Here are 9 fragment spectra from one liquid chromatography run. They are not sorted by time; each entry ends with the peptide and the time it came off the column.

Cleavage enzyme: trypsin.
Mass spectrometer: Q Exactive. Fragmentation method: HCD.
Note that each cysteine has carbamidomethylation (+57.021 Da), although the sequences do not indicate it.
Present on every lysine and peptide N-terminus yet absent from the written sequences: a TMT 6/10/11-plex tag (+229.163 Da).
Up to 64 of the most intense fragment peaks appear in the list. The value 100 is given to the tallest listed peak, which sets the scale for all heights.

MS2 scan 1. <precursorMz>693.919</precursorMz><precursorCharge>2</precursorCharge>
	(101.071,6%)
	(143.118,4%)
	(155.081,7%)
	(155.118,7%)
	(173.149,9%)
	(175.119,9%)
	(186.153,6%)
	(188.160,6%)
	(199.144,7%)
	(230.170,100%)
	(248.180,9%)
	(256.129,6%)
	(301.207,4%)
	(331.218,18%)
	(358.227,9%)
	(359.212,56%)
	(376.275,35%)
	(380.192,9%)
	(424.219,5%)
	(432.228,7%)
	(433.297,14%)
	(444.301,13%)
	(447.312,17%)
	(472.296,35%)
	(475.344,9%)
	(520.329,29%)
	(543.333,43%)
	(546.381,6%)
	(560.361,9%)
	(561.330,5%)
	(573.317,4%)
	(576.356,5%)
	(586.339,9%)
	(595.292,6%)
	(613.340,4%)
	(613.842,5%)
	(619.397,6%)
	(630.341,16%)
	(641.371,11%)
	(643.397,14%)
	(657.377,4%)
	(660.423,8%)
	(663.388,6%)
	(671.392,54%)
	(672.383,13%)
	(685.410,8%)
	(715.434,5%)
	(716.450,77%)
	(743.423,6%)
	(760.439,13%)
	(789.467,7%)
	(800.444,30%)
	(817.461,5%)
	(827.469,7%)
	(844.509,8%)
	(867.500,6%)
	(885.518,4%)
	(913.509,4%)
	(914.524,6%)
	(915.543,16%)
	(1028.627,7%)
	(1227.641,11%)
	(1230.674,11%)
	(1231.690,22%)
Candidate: EIAQPVSGK (confidence 99%)
Matched peaks:
  101.071 Q immonium
  230.170 whole tag
  331.218 a1
  359.212 b1
  376.275 y1
  433.297 y2
  444.301 a2
  472.296 b2
  520.329 y3
  543.333 b3
  619.397 y4
  643.397 a4
  671.392 b4
  685.410 parent-NH3^2
  716.450 y5
  844.509 y6
  915.543 y7
  1028.627 y8
Retention time: 35.8 min

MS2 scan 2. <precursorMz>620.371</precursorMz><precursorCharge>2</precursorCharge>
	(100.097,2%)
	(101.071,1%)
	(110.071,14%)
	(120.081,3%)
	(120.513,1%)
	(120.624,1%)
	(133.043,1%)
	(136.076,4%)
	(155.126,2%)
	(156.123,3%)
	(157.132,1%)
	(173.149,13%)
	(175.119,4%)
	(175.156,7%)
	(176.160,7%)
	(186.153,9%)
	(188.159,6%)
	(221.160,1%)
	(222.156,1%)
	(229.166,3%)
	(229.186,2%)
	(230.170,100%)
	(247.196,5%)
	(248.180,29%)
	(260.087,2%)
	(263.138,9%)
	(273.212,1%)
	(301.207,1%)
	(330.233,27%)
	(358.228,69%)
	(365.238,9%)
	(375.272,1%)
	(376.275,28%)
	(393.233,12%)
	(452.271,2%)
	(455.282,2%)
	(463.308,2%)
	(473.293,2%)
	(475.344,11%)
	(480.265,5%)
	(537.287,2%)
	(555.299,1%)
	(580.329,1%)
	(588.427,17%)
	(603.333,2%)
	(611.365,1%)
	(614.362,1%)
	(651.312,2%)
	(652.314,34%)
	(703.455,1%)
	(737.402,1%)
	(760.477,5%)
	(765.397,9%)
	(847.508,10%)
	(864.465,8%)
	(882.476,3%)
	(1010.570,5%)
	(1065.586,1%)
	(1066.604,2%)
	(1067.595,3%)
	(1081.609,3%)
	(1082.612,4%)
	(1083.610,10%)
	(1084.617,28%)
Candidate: YSGDIVK (confidence 99%)
Matched peaks:
  136.076 Y immonium
  230.170 whole tag
  260.087 int(SGD)
  365.238 a1
  376.275 y1
  393.233 b1
  452.271 a2
  475.344 y2
  480.265 b2
  537.287 b3
  588.427 y3
  611.365 parent-H2O^2
  652.314 b4
  703.455 y4
  737.402 a5
  760.477 y5
  765.397 b5
  847.508 y6
  864.465 b6
Retention time: 42.4 min

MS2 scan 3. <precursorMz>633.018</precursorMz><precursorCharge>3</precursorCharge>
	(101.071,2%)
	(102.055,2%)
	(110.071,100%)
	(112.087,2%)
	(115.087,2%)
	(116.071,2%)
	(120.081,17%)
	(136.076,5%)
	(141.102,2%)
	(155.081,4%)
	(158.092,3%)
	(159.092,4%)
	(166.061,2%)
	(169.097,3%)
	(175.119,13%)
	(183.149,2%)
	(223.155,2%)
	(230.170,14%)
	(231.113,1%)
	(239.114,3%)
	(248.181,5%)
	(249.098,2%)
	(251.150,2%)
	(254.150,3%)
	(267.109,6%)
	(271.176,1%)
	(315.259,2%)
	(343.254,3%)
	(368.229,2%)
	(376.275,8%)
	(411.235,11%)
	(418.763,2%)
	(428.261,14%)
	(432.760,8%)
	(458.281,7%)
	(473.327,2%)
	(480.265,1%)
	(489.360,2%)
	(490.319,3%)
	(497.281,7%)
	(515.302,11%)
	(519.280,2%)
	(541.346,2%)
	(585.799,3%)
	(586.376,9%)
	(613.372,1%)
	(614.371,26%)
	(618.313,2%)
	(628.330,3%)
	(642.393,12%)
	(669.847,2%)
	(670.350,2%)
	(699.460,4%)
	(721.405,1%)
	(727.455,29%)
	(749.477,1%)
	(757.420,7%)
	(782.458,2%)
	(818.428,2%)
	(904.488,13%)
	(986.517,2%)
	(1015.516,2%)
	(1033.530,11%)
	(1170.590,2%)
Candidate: IDGVLHEFDTIPGVR (confidence 99%)
Matched peaks:
  102.055 E immonium
  110.071 H immonium
  112.087 R-NH3 immonium
  120.081 F immonium
  155.081 int(PG)
  158.092 y1-NH3
  175.119 y1
  223.155 int(LH-CO)
  230.170 whole tag
  239.114 int(HE-CO)
  249.098 int(HE-H2O)
  251.150 int(LH)
  254.150 int(PGV)
  267.109 int(HE)
  271.176 y5^2
  315.259 a1
  343.254 b1
  411.235 y4-NH3
  428.261 y4
  432.760 b6^2
  458.281 b2
  497.281 b7^2
  515.302 b3
  541.346 y5
  585.799 y10^2
  586.376 a4
  614.371 b4
  628.330 b9^2
  642.393 y6
  669.847 b10-H2O^2
  670.350 b10-H2O^2 iso1
  699.460 a5
  727.455 b5
  757.420 y7
  904.488 y8
  1015.516 y9-H2O
  1033.530 y9
  1170.590 y10
Retention time: 79.6 min

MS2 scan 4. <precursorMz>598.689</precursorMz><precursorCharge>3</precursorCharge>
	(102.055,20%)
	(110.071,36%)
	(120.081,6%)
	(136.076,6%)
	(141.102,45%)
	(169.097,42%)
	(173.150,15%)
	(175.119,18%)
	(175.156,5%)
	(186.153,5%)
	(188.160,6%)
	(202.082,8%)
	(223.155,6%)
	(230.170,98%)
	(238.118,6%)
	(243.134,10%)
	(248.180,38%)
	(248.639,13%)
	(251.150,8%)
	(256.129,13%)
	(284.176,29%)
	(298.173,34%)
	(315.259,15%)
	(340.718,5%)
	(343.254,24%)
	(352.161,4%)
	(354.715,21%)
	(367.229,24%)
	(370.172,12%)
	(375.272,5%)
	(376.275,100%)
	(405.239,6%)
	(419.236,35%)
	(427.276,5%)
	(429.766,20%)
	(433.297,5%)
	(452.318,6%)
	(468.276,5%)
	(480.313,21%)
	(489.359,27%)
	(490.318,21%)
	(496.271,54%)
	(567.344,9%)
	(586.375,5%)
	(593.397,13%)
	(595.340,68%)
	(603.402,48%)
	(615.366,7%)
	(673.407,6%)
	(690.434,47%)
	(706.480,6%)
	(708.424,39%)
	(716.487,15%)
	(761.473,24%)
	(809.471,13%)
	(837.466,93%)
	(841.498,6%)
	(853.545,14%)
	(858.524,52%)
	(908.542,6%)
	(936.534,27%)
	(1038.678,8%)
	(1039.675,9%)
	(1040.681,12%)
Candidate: HEVLEVPASNIK (confidence 99%)
Matched peaks:
  102.055 E immonium
  110.071 H immonium
  141.102 int(PA-CO)
  169.097 int(PA)
  202.082 int(SN)
  230.170 whole tag
  238.118 int(PAS-H2O)
  243.134 int(LE)
  248.639 b2^2
  256.129 int(PAS)
  298.173 b3^2
  354.715 b4^2
  367.229 b1
  370.172 int(PASN)
  376.275 y1
  419.236 b5^2
  429.766 y6^2
  468.276 a2
  489.359 y2
  496.271 b2
  567.344 a3
  586.375 y3-NH3
  595.340 b3
  603.402 y3
  673.407 y4-NH3
  690.434 y4
  708.424 b4
  761.473 y5
  809.471 a5
  837.466 b5
  841.498 y6-NH3
  858.524 y6
  908.542 a6
  936.534 b6
Retention time: 45.1 min

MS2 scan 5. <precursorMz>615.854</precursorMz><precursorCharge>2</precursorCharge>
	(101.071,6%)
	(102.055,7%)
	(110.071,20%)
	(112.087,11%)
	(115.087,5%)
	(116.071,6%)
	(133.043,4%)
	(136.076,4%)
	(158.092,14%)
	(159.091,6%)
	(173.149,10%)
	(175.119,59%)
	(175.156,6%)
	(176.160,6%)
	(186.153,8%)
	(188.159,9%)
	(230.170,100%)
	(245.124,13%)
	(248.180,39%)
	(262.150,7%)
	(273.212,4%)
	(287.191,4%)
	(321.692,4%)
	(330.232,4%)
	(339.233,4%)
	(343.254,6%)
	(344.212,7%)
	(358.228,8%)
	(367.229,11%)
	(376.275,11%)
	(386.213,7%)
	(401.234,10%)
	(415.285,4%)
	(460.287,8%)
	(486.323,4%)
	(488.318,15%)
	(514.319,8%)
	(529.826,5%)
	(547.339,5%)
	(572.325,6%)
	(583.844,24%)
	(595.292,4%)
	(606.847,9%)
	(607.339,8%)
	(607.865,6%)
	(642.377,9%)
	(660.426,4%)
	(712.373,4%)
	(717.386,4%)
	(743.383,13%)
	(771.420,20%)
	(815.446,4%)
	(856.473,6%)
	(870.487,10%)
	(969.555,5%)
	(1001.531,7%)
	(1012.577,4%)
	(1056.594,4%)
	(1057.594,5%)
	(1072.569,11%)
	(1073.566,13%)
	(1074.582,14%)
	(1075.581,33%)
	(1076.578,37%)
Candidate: GNIQEVVSR (confidence 99%)
Matched peaks:
  101.071 Q immonium
  102.055 E immonium
  112.087 R-NH3 immonium
  158.092 y1-NH3
  175.119 y1
  230.170 whole tag
  245.124 y2-NH3
  262.150 y2
  287.191 b1
  401.234 b2
  460.287 y4
  486.323 a3
  514.319 b3
  606.847 parent-H2O^2
  607.339 parent-NH3^2
  642.377 b4
  717.386 y6
  771.420 b5
  870.487 b6
  969.555 b7
  1056.594 b8
  1057.594 b8 iso1
Retention time: 35.8 min

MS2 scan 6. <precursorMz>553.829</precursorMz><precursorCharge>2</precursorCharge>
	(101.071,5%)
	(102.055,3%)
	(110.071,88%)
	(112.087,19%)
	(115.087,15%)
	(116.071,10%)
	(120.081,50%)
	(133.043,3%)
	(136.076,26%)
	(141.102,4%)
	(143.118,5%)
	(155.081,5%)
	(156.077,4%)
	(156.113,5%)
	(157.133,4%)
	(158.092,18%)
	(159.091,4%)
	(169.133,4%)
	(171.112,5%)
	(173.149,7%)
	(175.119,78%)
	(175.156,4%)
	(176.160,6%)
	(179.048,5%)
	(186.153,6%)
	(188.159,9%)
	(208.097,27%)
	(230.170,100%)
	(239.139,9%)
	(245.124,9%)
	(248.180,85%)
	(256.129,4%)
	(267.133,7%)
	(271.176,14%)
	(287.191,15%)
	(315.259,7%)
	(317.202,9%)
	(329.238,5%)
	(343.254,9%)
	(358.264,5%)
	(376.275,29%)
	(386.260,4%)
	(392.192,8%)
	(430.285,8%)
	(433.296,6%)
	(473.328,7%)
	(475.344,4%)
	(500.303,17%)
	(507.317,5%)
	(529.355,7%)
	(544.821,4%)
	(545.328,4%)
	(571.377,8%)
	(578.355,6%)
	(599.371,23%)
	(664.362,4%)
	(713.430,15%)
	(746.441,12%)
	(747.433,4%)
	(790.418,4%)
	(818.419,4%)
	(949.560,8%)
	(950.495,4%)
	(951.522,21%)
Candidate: GVNVFVSR (confidence 98%)
Matched peaks:
  112.087 R-NH3 immonium
  120.081 F immonium
  158.092 y1-NH3
  175.119 y1
  230.170 whole tag
  245.124 y2-NH3
  287.191 b1
  358.264 a2
  386.260 b2
  500.303 b3
  544.821 parent-H2O^2
  545.328 parent-H2O^2 iso1
  571.377 a4
  599.371 b4
  746.441 b5
Retention time: 46.1 min

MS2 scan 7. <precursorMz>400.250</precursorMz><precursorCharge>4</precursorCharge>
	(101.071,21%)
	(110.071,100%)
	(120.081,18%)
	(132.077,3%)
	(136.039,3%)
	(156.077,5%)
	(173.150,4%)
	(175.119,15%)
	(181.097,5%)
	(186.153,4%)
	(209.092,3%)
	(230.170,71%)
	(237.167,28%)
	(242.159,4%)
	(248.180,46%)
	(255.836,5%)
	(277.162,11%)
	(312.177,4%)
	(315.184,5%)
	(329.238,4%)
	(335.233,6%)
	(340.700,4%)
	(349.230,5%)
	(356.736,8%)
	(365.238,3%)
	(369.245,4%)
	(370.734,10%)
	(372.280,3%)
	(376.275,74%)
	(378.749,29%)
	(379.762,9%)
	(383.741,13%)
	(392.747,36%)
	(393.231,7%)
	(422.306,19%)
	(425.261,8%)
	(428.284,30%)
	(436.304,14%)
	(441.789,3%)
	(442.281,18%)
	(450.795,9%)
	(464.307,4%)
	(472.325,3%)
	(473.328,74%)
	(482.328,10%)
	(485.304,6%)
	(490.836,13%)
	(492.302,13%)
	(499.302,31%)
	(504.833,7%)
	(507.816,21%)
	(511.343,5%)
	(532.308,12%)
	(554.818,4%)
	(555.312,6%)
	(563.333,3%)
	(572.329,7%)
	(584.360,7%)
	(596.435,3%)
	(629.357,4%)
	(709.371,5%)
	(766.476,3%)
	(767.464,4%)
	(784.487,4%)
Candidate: RLPTSVNQPK (confidence 99%)
Matched peaks:
  101.071 Q immonium
  230.170 whole tag
  237.167 y2^2
  349.230 b4^2
  376.275 y1
  383.741 b5-H2O^2
  392.747 b5^2
  442.281 b6^2
  473.328 y2
  482.328 b2-NH3
  499.302 b7^2
  554.818 b8-NH3^2
  563.333 b8^2
  584.360 y3-NH3
  766.476 b5-H2O
  767.464 b5-NH3
  784.487 b5
Retention time: 30.9 min

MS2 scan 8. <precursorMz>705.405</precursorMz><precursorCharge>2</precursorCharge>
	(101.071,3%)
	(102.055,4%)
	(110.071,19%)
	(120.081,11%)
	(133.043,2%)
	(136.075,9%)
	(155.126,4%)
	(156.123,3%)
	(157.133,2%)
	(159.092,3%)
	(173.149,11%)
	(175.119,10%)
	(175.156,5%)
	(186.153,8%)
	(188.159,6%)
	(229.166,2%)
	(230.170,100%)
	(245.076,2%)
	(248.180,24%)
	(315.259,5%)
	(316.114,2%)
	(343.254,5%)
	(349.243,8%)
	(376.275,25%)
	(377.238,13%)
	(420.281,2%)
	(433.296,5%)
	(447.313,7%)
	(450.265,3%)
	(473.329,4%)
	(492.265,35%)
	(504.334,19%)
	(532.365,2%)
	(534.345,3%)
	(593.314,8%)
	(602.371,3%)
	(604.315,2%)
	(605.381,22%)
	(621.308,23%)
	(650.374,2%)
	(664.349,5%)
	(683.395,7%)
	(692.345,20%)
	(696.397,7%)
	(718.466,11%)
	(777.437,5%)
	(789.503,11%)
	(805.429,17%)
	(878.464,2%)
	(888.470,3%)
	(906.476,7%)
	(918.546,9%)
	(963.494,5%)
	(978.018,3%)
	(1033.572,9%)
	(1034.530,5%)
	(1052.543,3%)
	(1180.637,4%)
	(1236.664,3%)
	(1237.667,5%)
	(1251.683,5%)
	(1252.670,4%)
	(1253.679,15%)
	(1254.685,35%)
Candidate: FDEALTGAK (confidence 99%)
Matched peaks:
  102.055 E immonium
  120.081 F immonium
  230.170 whole tag
  245.076 int(DE)
  316.114 int(DEA)
  349.243 a1
  376.275 y1
  377.238 b1
  447.313 y2
  492.265 b2
  504.334 y3
  593.314 a3
  605.381 y4
  621.308 b3
  664.349 a4
  692.345 b4
  696.397 parent-H2O^2
  718.466 y5
  777.437 a5
  789.503 y6
  805.429 b5
  888.470 b6-H2O
  906.476 b6
  918.546 y7
  963.494 b7
  1033.572 y8
  1034.530 b8
Retention time: 56.3 min

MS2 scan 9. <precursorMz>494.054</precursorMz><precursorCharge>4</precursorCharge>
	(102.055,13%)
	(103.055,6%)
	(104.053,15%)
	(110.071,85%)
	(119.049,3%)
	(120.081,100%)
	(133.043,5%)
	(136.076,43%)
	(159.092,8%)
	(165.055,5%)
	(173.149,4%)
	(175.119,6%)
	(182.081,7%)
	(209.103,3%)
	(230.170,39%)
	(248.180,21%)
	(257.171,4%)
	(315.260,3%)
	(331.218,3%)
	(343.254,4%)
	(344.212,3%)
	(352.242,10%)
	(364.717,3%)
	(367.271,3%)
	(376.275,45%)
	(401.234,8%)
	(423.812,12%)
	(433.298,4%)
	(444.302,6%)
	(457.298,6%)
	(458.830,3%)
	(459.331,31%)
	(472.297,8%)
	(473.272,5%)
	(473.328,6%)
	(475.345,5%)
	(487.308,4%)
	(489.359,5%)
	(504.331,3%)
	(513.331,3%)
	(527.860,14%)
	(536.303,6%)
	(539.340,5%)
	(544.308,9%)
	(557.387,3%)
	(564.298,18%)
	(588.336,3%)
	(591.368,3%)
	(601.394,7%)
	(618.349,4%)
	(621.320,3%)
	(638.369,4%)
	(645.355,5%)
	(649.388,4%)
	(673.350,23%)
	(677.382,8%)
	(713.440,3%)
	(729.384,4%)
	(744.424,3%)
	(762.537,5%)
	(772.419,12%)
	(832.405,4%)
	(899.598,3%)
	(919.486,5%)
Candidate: WGAEVFHALKK (confidence 99%)
Matched peaks:
  102.055 E immonium
  110.071 H immonium
  120.081 F immonium
  159.092 W immonium
  209.103 int(HA)
  230.170 whole tag
  352.242 y5^3
  367.271 y2^2
  376.275 y1
  423.812 y3^2
  459.331 y4^2
  473.272 b2
  527.860 y5^2
  544.308 b3
  564.298 b8^2
  601.394 y6^2
  645.355 a4
  673.350 b4
  744.424 a5
  772.419 b5
  919.486 b6
Retention time: 61.8 min